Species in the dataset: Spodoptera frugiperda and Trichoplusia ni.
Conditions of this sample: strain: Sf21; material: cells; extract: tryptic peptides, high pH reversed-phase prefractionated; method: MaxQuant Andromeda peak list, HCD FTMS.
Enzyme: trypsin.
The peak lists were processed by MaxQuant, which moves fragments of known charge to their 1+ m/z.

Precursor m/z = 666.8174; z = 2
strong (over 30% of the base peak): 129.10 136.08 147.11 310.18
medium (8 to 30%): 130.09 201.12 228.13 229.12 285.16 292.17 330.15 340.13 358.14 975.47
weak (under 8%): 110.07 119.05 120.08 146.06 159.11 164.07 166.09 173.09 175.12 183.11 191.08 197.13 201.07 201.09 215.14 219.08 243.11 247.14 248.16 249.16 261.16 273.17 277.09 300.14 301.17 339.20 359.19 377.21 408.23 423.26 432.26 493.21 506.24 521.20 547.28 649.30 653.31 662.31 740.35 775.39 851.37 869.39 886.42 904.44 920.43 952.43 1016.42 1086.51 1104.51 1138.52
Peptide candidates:
- DLEAELDDERK | high, 99%
Modified residues: none
Formula: C54H89N15O24
Monoisotopic mass: 1331.6205 Da
Precursor error: -0.2 ppm
Matched intensity: 32%
Fragment matches: 129.10 y1-H2O; 130.09 y1-NH3; 147.11 y1; 201.12 a2; 229.12 b2; 432.26 y3; 547.28 y4; 653.31 b6-H2O; 662.31 y5; 775.39 y6; 886.42 y7-H2O; 904.44 y7; 975.47 y8; 1086.51 y9-H2O; 1104.51 y9